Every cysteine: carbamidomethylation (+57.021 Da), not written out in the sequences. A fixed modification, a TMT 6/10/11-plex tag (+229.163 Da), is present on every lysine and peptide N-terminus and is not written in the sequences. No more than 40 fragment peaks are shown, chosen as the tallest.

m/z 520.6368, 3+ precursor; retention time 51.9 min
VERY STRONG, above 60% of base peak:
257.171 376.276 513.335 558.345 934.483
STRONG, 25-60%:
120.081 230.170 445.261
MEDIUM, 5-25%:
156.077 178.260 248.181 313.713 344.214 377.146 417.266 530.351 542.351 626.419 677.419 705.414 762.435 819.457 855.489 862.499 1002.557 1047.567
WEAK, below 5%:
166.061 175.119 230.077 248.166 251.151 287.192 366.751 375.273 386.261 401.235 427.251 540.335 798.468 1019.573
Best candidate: GGTLFGGDIHK (prob. 99%)
Calculated monoisotopic mass: 1558.8873 Da
Share of listed intensity explained: 92%
Bonds covered: 10 of 10
Peak annotations:
- y1, 376.276
- y2, 513.335
- y2^2, 257.171
- y3, 626.419
- y3^2, 313.713
- y5, 798.468
- y6, 855.489
- y7, 1002.557
- b1, 287.192
- b2, 344.214
- b3, 445.261
- b4, 558.345
- b5, 705.414
- b6, 762.435
- b7, 819.457
- b8, 934.483
- b9, 1047.567
- b3-18, 427.251
- b4-18, 540.335
- a3, 417.266
- a4, 530.351
- a5, 677.419
- a9, 1019.573
- internal GGD, 230.077
- internal IH, 251.151
- internal FGGD, 377.146
- imm. F, 120.081
- tag ion, 230.170

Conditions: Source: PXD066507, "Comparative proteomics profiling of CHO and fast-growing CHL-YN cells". This sample is of Cricetulus griseus origin. Digest: trypsin. Mass spectrometer: Orbitrap Fusion Lumos. Fragmentation method: HCD.